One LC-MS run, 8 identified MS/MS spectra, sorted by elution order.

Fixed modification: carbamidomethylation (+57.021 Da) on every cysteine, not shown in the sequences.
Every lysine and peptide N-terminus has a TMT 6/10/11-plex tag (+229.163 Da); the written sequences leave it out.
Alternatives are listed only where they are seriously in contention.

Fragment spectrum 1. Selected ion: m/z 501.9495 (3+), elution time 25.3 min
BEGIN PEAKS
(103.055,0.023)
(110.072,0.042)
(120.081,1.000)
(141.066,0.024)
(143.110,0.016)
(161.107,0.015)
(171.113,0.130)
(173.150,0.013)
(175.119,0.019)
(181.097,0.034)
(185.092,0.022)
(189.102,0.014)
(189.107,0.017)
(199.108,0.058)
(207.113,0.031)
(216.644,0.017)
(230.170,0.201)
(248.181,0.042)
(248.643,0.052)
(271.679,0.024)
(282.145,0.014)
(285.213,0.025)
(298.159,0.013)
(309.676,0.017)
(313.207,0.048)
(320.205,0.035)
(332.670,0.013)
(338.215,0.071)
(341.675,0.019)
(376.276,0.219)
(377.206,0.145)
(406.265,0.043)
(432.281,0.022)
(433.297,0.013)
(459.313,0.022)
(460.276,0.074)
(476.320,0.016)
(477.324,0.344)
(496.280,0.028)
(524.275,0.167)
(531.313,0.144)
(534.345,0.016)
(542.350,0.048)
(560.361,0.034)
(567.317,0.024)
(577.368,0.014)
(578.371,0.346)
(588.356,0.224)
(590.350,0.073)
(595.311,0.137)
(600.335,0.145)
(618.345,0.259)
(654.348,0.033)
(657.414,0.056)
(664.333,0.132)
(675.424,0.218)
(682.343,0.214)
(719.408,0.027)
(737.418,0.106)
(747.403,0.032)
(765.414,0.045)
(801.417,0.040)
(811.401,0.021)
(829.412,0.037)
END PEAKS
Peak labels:
| m/z | ion |
|---|---|
| 376.276 | y1 +K |
| 377.206 | b1 +M[+15.9949] |
| 524.275 | b2 +F |
| 595.311 | b3 +A |
| 682.343 | b4 +S |
| 460.276 | b2-CH4SO |
| 531.313 | b3-CH4SO |
| 618.345 | b4-CH4SO |
| 664.333 | b4-H2O |
| 567.317 | a3 |
| 654.348 | a4 |
| 496.280 | p-NH3+++ |
| 120.081 | immonium F |
| 230.170 | tag ion |
Best hit: M[+15.9949]FASWLFK
Posterior probability: 0.90
Mods: oxidation on M1
Molecular formula: C68[13C]8H112N12[15N]2O15S
Matched intensity: 50%
Precursor neutral mass: 1502.827 Da
Order not fixed by the main ion series: W5-F7

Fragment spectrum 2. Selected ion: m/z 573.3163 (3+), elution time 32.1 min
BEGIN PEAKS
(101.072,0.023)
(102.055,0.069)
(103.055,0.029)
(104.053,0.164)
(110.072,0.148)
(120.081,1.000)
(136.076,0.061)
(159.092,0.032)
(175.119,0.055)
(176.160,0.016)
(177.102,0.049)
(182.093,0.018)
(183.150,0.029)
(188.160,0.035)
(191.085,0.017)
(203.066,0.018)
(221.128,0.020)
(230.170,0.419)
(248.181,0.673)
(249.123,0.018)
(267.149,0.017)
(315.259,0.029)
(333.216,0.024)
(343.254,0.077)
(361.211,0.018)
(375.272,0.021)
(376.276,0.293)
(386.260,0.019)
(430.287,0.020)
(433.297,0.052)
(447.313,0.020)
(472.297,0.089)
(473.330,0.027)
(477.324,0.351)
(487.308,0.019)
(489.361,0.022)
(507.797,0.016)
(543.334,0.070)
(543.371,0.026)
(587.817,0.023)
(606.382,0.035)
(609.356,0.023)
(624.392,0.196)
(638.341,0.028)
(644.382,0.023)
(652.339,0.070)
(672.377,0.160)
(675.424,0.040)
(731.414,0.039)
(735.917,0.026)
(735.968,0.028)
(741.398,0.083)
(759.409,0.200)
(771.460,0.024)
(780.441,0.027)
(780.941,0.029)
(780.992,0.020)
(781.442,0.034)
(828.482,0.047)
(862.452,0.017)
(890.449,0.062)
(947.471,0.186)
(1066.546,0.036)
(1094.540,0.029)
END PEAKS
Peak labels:
| m/z | ion |
|---|---|
| 376.276 | y1 +K |
| 477.324 | y2 +T |
| 624.392 | y3 +F |
| 771.460 | y4 +F |
| 828.482 | y5 +G |
| 343.254 | b1 +L |
| 472.297 | b2 +E |
| 543.334 | b3 +A |
| 672.377 | b4 +E |
| 759.409 | b5 +S |
| 890.449 | b6 +M |
| 947.471 | b7 +G |
| 1094.540 | b8 +F |
| 606.382 | y3-H2O |
| 741.398 | b5-H2O |
| 315.259 | a1 |
| 644.382 | a4 |
| 731.414 | a5 |
| 862.452 | a6 |
| 1066.546 | a8 |
| 221.128 | int(FT-CO) |
| 249.123 | int(FT) |
| 102.055 | immonium E |
| 104.053 | immonium M |
| 120.081 | immonium F |
| 230.170 | tag ion |
Best hit: LEAESMGFFTK
Posterior probability: 0.99
Mods: only the fixed ones
Molecular formula: C73[13C]8H126N14[15N]2O22S
Matched intensity: 67%
Precursor neutral mass: 1716.927 Da
Order not fixed by the main ion series: none

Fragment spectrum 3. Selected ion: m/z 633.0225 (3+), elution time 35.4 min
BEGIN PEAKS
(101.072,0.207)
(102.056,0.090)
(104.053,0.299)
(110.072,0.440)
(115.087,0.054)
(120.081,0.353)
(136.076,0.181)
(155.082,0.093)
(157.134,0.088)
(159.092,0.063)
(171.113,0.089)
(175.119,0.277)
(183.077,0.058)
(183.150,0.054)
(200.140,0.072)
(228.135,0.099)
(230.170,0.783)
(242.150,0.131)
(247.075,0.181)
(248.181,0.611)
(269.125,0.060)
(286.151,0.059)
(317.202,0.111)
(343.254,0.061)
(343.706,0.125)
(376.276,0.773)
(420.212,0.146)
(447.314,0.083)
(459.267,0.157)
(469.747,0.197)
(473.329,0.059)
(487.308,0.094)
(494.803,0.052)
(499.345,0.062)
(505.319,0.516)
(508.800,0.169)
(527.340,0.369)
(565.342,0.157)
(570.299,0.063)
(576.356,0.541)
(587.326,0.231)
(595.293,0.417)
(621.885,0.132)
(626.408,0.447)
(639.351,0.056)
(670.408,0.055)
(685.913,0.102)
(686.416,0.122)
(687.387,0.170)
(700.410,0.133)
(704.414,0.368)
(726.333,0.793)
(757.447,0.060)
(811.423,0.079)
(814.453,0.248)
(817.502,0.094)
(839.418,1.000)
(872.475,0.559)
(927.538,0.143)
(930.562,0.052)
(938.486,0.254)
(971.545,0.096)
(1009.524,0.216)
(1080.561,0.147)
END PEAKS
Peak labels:
| m/z | ion |
|---|---|
| 376.276 | y1 +K |
| 505.319 | y2 +E |
| 576.356 | y3 +A |
| 704.414 | y4 +Q |
| 817.502 | y5 +I |
| 595.293 | b3 +YSD |
| 726.333 | b4 +M |
| 839.418 | b5 +I |
| 938.486 | b6 +V |
| 1009.524 | b7 +A |
| 1080.561 | b8 +A |
| 487.308 | y2-H2O |
| 687.387 | y4-NH3 |
| 343.706 | y4-H2O++ |
| 811.423 | a5 |
| 171.113 | int(VA) |
| 242.150 | int(IQ) |
| 247.075 | int(DM) |
| 101.072 | immonium Q |
| 102.056 | immonium E |
| 104.053 | immonium M |
| 136.076 | immonium Y |
| 230.170 | tag ion |
Best hit: YSDMIVAAIQAEK
Posterior probability: 0.99
Mods: only the fixed ones
Molecular formula: C79[13C]8H143N17[15N]2O25S
Matched intensity: 54%
Precursor neutral mass: 1896.046 Da
Order not fixed by the main ion series: Y1-D3

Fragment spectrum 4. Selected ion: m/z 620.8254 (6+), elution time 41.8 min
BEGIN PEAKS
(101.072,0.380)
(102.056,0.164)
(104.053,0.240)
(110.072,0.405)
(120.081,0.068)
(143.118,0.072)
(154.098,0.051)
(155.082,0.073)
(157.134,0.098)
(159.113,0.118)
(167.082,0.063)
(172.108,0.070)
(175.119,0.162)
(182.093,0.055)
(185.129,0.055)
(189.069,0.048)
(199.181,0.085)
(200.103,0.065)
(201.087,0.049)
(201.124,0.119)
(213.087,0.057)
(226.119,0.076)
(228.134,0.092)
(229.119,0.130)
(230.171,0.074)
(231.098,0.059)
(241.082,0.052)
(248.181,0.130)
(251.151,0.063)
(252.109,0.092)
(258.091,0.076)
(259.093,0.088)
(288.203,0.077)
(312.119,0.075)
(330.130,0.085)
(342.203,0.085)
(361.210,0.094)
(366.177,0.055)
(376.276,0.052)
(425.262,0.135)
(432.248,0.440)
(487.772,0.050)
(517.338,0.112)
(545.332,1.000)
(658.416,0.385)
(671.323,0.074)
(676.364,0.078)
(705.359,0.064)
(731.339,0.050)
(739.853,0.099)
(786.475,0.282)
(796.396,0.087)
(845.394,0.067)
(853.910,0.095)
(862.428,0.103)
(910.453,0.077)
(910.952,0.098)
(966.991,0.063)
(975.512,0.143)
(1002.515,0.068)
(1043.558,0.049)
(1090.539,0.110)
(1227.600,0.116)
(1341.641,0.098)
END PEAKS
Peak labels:
| m/z | ion |
|---|---|
| 175.119 | y1 +R |
| 288.203 | y2 +L |
| 425.262 | y3 +H |
| 676.364 | y5 +NH |
| 862.428 | y7 +GE |
| 975.512 | y8 +L |
| 1090.539 | y9 +D |
| 1227.600 | y10 +H |
| 1341.641 | y11 +N |
| 671.323 | y11++ |
| 739.853 | y12++ +H |
| 796.396 | y13++ +L |
| 853.910 | y14++ +D |
| 910.453 | y15++ +I |
| 966.991 | y16++ +L |
| 1002.515 | y17++ +A |
| 361.210 | b1 +M |
| 432.248 | b2 +A |
| 545.332 | b3 +L |
| 658.416 | b4 +I |
| 786.475 | b5 +Q |
| 845.394 | y7-NH3 |
| 731.339 | y12-NH3++ |
| 1043.558 | b8-H2O |
| 517.338 | a3 |
| 157.134 | int(AL-CO) |
| 172.108 | int(QA-CO) |
| 185.129 | int(AL) |
| 189.069 | int(MG) |
| 200.103 | int(QA) |
| 201.087 | int(EA) |
| 201.124 | int(VE-CO) |
| 228.134 | int(VQ) |
| 229.119 | int(VE) |
| 231.098 | int(EE-CO) |
| 241.082 | int(EE-H2O) |
| 251.151 | int(LH) |
| 252.109 | int(HN) |
| 259.093 | int(EE) |
| 312.119 | int(EEA-H2O) |
| 330.130 | int(EEA) |
| 342.203 | int(LID) |
| 366.177 | int(DLH) |
| 101.072 | immonium Q |
| 102.056 | immonium E |
| 104.053 | immonium M |
| 110.072 | immonium H |
| 230.171 | tag ion |
| 910.952 | y15++ iso1 |
Best hit: MALIQMGSVEEAVQALIDLHNHDLGENHHLR
Posterior probability: 0.99
Mods: only the fixed ones
Molecular formula: C157[13C]4H260N47[15N]O49S2
Matched intensity: 86%
Precursor neutral mass: 3718.909 Da
Order not fixed by the main ion series: M6-Q14, G25-E26, N27-H28

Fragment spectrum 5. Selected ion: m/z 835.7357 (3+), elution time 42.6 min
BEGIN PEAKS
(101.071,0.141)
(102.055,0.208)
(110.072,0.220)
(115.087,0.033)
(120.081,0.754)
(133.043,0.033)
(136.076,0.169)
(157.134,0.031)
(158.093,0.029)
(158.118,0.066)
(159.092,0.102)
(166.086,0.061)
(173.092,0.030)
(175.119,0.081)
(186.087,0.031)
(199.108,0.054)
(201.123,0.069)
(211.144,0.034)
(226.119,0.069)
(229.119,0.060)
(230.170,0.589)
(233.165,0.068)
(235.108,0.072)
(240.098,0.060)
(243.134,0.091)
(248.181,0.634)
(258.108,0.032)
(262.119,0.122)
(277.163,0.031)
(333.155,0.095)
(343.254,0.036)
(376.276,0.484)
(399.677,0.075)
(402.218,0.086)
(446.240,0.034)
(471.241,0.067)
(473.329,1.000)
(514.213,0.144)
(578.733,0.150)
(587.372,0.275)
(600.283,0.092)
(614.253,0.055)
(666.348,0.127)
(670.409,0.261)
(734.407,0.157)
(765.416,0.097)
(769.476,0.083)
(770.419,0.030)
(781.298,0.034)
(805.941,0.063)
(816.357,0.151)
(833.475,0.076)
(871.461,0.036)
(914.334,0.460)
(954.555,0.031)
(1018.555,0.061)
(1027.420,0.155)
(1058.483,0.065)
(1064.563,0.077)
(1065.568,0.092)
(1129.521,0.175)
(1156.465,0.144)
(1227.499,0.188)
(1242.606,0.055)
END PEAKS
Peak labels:
| m/z | ion |
|---|---|
| 376.276 | y1 +K |
| 473.329 | y2 +P |
| 587.372 | y3 +N |
| 734.407 | y4 +M[+15.9949] |
| 833.475 | y5 +V |
| 1018.555 | y7 +NA |
| 402.218 | b2 +GD |
| 914.334 | b6 |
| 1027.420 | b7 +L |
| 1156.465 | b8 +E |
| 1227.499 | b9 +A |
| 670.409 | y4-CH4SO |
| 769.476 | y5-CH4SO |
| 954.555 | y7-CH4SO |
| 471.241 | b3-H3PO4 |
| 600.283 | b4-H3PO4 |
| 781.298 | b5-H2O |
| 816.357 | b6-H3PO4 |
| 1058.483 | b8-H3PO4 |
| 1129.521 | b9-H3PO4 |
| 1242.606 | b10-H3PO4 |
| 158.093 | int(NA-CO) |
| 186.087 | int(NA) |
| 201.123 | int(DL-CO) |
| 229.119 | int(DL) |
| 243.134 | int(LE) |
| 262.119 | int(FN) |
| 333.155 | int(FNA) |
| 446.240 | int(ALFN) |
| 102.055 | immonium E |
| 120.081 | immonium F |
| 230.170 | tag ion |
Best hit: GDS[+79.9663]ETDLEALFNAVM[+15.9949]NPK
Posterior probability: 0.95
Mods: phosphorylation on S3 and oxidation on M15
Molecular formula: C99[13C]8H172N23[15N]2O39PS
Matched intensity: 67%
Precursor neutral mass: 2504.185 Da
Order not fixed by the main ion series: G1-D2, S3-D6, L10-F11, N12-A13

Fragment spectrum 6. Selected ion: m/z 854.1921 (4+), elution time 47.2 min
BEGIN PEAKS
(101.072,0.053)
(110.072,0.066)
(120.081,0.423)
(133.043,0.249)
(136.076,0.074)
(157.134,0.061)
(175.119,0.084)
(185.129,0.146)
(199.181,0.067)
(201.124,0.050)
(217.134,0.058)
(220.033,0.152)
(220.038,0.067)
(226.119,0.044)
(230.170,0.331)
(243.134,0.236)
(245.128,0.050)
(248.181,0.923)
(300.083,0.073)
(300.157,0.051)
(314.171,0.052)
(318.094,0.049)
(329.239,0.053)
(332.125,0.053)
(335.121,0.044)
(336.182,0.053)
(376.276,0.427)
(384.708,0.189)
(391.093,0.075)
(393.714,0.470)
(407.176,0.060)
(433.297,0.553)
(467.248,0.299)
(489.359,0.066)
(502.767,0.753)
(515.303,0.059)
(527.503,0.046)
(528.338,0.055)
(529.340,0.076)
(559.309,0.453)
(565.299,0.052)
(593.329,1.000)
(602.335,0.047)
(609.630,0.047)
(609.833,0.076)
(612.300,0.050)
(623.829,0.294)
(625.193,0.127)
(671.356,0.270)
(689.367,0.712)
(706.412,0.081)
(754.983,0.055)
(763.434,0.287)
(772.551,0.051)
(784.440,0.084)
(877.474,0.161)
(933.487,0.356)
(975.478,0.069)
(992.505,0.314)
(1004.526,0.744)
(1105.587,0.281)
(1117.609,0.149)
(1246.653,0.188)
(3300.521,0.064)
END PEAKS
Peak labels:
| m/z | ion |
|---|---|
| 376.276 | y1 +K |
| 433.297 | y2 +G |
| 593.329 | y3 +C |
| 706.412 | y4 +L |
| 763.434 | y5 +G |
| 877.474 | y6 +N |
| 992.505 | y7 +D |
| 1105.587 | y8 +L |
| 329.239 | b1 +V |
| 515.303 | b3 +AD |
| 602.335 | b4 +S |
| 689.367 | b5 +S |
| 933.487 | b7 +PF |
| 1004.526 | b8 +A |
| 1117.609 | b9 +L |
| 1246.653 | b10 +E |
| 975.478 | y7-NH3 |
| 671.356 | b5-H2O |
| 157.134 | int(AL-CO) |
| 185.129 | int(AL) |
| 201.124 | int(IS) |
| 217.134 | int(PF-CO) |
| 243.134 | int(LE) |
| 245.128 | int(PF) |
| 300.083 | int(SDD-H2O) |
| 314.171 | int(ALE) |
| 318.094 | int(SDD) |
| 391.093 | int(DDC) |
| 407.176 | int(CFV) |
| 120.081 | immonium F |
| 133.043 | immonium C(cam) |
| 230.170 | tag ion |
Best hit: VADSSPFALELLISDDCFVLDNGLCGK
Posterior probability: 0.99
Mods: only the fixed ones
Molecular formula: C145[13C]8H243N33[15N]2O48S2
Matched intensity: 60%
Precursor neutral mass: 3412.739 Da
Order not fixed by the main ion series: A2-D3, P6-F7, L11-V19

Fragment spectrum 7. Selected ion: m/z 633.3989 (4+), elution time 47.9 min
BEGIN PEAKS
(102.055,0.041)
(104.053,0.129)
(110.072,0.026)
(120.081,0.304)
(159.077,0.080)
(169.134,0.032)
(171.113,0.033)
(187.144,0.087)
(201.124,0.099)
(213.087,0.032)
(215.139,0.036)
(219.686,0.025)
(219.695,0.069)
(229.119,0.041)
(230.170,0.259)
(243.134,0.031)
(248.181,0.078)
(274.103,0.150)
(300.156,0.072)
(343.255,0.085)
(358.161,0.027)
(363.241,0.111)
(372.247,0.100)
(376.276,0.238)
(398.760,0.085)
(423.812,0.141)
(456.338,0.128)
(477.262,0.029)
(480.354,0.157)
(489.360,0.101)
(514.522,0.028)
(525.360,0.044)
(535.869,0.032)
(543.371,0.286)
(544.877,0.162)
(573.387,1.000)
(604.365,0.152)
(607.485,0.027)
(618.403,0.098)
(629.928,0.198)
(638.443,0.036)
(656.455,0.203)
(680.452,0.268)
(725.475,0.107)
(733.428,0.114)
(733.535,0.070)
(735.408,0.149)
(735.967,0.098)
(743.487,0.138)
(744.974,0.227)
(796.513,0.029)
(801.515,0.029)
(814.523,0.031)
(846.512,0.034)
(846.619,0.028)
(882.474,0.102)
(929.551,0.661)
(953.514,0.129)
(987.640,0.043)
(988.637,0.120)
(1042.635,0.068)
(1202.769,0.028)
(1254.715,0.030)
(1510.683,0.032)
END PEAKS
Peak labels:
| m/z | ion |
|---|---|
| 376.276 | y1 +K |
| 733.535 | y2 +K |
| 846.619 | y3 +L |
| 423.812 | y3++ |
| 480.354 | y4++ +I |
| 544.877 | y5++ +E |
| 573.387 | y6++ +G |
| 629.928 | y7++ +I |
| 680.452 | y8++ +T |
| 744.974 | y9++ +E |
| 801.515 | y10++ +I |
| 343.255 | b1 +I |
| 456.338 | b2 +L |
| 543.371 | b3 +S |
| 656.455 | b4 +I |
| 743.487 | b5 +S |
| 814.523 | b6 +A |
| 929.551 | b7 +D |
| 1042.635 | b8 +I |
| 535.869 | y5-H2O++ |
| 735.967 | y9-H2O++ |
| 525.360 | b3-H2O |
| 638.443 | b4-H2O |
| 725.475 | b5-H2O |
| 796.513 | b6-H2O |
| 1254.715 | b10-H2O |
| 159.077 | int(SA) |
| 171.113 | int(IG) |
| 187.144 | int(TI-CO) |
| 201.124 | int(LS) |
| 215.139 | int(TI) |
| 229.119 | int(DI) |
| 243.134 | int(IE) |
| 274.103 | int(SAD) |
| 300.156 | int(ADI) |
| 358.161 | int(DIE) |
| 102.055 | immonium E |
| 230.170 | tag ion |
Best hit: ILSISADIETIGEILKK
Posterior probability: 0.99
Mods: only the fixed ones
Molecular formula: C107[13C]12H207N22[15N]3O33
Matched intensity: 71%
Precursor neutral mass: 2529.566 Da
Order not fixed by the main ion series: none

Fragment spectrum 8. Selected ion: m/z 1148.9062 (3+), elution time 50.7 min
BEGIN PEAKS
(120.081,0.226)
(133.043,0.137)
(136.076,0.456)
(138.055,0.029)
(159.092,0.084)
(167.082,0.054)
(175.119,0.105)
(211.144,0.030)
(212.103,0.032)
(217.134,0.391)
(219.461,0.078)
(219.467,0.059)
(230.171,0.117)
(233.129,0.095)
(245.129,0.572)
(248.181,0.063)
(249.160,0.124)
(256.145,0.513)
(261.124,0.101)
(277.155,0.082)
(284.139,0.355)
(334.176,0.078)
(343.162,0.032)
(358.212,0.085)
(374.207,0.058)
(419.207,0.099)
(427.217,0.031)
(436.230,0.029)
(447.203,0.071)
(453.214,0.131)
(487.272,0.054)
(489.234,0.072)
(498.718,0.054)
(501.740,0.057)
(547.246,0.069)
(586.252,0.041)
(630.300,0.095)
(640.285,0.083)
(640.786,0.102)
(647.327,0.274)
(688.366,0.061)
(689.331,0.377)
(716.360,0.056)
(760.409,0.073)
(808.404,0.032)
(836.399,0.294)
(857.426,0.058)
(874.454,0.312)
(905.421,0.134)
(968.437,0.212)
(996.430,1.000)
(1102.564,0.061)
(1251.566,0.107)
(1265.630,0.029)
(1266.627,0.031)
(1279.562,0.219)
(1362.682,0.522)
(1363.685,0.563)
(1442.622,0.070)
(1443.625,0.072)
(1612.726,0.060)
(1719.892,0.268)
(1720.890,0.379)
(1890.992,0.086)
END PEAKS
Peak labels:
| m/z | ion |
|---|---|
| 175.119 | y1 +R |
| 436.230 | y3 +FN |
| 647.327 | y5 +PN |
| 760.409 | y6 +L |
| 874.454 | y7 +N |
| 1102.564 | y9 +LD |
| 1265.630 | y10 +Y |
| 1362.682 | y11 +P |
| 1719.892 | y14 +PFI |
| 487.272 | b2 +EQ |
| 689.331 | b4 +SD |
| 836.399 | b5 +F |
| 996.430 | b6 +C |
| 1279.562 | b8 +PW |
| 1442.622 | b9 +Y |
| 1612.726 | b11 +IG |
| 419.207 | y3-NH3 |
| 630.300 | y5-NH3 |
| 857.426 | y7-NH3 |
| 808.404 | a5 |
| 968.437 | a6 |
| 1251.566 | a8 |
| 211.144 | int(LP) |
| 212.103 | int(PN) |
| 217.134 | int(PF-CO) |
| 233.129 | int(PY-CO) |
| 245.129 | int(PF) |
| 249.160 | int(YI-CO) |
| 256.145 | int(PW-CO) |
| 261.124 | int(PY) |
| 277.155 | int(YI) |
| 284.139 | int(PW) |
| 334.176 | int(YIG) |
| 343.162 | int(LDN) |
| 358.212 | int(LPF) |
| 374.207 | int(IPY) |
| 447.203 | int(PWY) |
| 489.234 | int(PYLD) |
| 716.360 | int(PYLDNL) |
| 120.081 | immonium F |
| 133.043 | immonium C(cam) |
| 136.076 | immonium Y |
| 159.092 | immonium W |
| 230.171 | tag ion |
| 1266.627 | y10 iso1 |
| 1363.685 | y11 iso1 |
| 1443.625 | b9 iso1 |
| 1720.890 | y14 iso1 |
Best hit: EQSDFCPWYIGLPFIPYLDNLPNFNR
Posterior probability: 0.99
Mods: only the fixed ones
Molecular formula: C160[13C]4H231N36[15N]O43S
Matched intensity: 89%
Precursor neutral mass: 3443.697 Da
Order not fixed by the main ion series: E1-Q2, S3-D4, P7-W8, I10-G11, P13-I15, L18-D19, P22-N23, F24-N25

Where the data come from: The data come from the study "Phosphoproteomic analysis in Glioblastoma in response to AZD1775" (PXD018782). Biological source: Homo sapiens. The proteins had been digested by trypsin. Precursors were fragmented using HCD.